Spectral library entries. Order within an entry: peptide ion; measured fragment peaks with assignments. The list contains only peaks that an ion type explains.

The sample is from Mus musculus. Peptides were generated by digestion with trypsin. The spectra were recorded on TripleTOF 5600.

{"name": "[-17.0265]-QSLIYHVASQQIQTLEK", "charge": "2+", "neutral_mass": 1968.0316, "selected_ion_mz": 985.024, "mass": [258.148, 448.229, 618.350, 725.373, 731.423, 976.003, 982.491, 1145.634, 1238.633, 1244.699, 1479.742, 1544.801], "h": [25, 12, 37, 68, 37, 19, 19, 100, 43, 70, 12, 45], "ann": ["y(2)-H2O", "b(8) 2+", "y(5)", "b(6)", "y(6)", "precursor-H2O 2+", "b(9)", "y(10)", "b(11)", "y(11)", "b(13)", "y(13)"]}
Assignment confidence: secure, 99%